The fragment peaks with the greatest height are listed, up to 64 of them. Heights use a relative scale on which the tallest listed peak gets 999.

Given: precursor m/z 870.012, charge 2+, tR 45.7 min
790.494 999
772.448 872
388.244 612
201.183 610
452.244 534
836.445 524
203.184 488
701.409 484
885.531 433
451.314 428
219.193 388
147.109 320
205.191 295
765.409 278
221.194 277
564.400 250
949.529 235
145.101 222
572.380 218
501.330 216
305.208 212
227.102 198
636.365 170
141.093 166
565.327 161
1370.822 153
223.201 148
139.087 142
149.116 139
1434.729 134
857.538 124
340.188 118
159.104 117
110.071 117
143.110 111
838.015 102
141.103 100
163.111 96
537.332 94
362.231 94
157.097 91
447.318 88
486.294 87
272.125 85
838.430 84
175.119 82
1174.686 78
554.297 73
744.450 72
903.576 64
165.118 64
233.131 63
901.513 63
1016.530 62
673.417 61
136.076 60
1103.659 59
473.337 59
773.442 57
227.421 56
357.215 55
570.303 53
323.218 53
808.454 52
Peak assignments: 451.314 [y1 +K(itraq8)]; 564.400 [y2 +L]; 790.494 [y4 +PE]; 903.576 [y5 +I]; 1103.659 [y7 +EA]; 1174.686 [y8 +A]; 452.244 [b1 +(itraq8)-M(ox)]; 565.327 [b2 +I]; 636.365 [b3 +A]; 765.409 [b4 +E]; 836.445 [b5 +A]; 949.529 [b6 +I]; 501.330 [b2-CH4SO]; 701.409 [b4-CH4SO]; 772.448 [b5-CH4SO]; 885.531 [b6-CH4SO]; 537.332 [a2]; 808.454 [a5]; 838.015 [precursor-CH4SO++]; 340.188 [int(IPE)]; 305.208 [whole tag]
Potential peptides: {"(itraq8)-M(ox)IAEAIPELK(itraq8)": "99%"}
PTMs: an iTRAQ 8-plex tag on the N-terminus, oxidation on M1 and an iTRAQ 8-plex tag on K10
Elemental formula: C64[13C]14H135N17[15N]2O22S
Backbone bonds with an ion: 8 of 9
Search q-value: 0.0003
Taxon: Capra hircus
Order not fixed by the main ion series: P7-E8

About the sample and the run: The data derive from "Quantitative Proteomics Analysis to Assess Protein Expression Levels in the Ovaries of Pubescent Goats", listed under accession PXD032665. This sample is of Capra hircus origin. The sample: strain: Anhui white goat; material: ovary; itraq mix: prepubertal and pubertal ovaries. Cleaved with trypsin. Instrument | Q Exactive HF.